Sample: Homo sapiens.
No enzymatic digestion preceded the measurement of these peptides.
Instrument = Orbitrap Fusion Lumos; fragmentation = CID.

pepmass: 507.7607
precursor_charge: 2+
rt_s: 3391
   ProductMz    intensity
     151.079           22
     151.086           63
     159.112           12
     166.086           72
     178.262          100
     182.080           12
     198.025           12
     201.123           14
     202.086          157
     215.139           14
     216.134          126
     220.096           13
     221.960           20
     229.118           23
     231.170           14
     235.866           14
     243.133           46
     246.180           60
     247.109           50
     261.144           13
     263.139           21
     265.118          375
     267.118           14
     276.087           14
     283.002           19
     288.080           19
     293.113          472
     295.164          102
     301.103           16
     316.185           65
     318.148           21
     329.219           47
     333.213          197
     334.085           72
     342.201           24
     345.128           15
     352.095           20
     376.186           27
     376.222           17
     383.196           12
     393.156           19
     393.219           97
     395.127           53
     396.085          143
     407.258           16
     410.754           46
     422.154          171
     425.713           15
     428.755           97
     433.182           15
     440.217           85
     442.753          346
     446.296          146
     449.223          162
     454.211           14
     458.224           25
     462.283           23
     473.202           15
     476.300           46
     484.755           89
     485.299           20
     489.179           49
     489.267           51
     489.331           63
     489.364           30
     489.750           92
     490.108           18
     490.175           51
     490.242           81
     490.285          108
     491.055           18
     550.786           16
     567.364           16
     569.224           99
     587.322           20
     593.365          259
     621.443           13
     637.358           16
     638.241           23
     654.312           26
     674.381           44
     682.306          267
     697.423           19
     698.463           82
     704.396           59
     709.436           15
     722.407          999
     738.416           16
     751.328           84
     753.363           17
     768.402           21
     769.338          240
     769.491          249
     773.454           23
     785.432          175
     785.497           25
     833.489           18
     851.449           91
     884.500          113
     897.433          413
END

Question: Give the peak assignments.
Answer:
* 246.18 = y(2)
* 333.21 = y(3)
* 446.30 = y(4)
* 593.37 = y(5)
* 722.41 = y(6)
* 851.45 = y(7)
* 293.11 = b(2)
* 422.15 = b(3)
* 569.22 = b(4)
* 682.31 = b(5)
* 769.34 = b(6)
* 897.43 = b(7)
* 449.22 = b(7)(2+)
* 316.19 = y(3)-NH3
* 215.14 = y(4)-NH3(2+)
* 704.40 = y(6)-H2O
* 751.33 = b(6)-H2O
* 440.22 = b(7)-H2O(2+)
* 265.12 = a(2)
* 654.31 = a(5)
* 201.12 = internal-LS
* 216.13 = internal-SK
* 329.22 = internal-LSK

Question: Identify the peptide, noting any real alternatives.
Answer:
1) YEEFLSKV [99%]

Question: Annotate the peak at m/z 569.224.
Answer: Ion b(4) is the peak at m/z 569.224: the first 4 residues (YEEF), charge 1+.